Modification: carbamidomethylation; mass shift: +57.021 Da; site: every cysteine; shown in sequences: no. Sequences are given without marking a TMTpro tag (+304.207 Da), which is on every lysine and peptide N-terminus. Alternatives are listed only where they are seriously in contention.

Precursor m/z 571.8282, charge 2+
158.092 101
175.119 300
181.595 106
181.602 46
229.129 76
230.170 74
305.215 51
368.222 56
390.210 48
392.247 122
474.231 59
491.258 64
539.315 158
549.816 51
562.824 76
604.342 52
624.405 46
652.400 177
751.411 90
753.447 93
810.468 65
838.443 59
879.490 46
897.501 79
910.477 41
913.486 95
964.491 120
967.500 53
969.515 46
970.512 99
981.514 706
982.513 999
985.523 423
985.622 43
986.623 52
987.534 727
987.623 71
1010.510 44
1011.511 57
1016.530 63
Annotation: 158.092 (y1-NH3), 175.119 (y1), 229.129 (y2-NH3), 305.215 (whole tag), 390.210 (y4), 392.247 (b1), 474.231 (y5-NH3), 491.258 (y5), 539.315 (b2), 562.824 (parent-H2O^2+), 604.342 (y6), 624.405 (a3), 652.400 (b3), 751.411 (y7), 753.447 (b4), 810.468 (b5), 879.490 (b6-H2O), 897.501 (b6)
Proposed sequence: SFLTGSAR (0.99)
PTMs: only the fixed ones
Calculated mass: 1141.6416 Da
Share of listed intensity explained: 30%
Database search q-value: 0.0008
Protein match: UDP-glucuronosyltransferase 1A9 (Ugt1a9, Q62452)

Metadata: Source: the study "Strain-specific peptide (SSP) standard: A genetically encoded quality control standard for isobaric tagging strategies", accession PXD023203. Derived from Mus musculus. The sample: material: liver; mixed channels: liver from 8 mouse strains (129S1/SvImJ, A/J, C57BL/6J, CAST/EiJ, NOD/ShiLtJ, NZO/HlLtJ, PWK/PhJ, WSB/EiJ). Protease used: trypsin. Recorded with HCD fragmentation (instrument: Orbitrap Eclipse).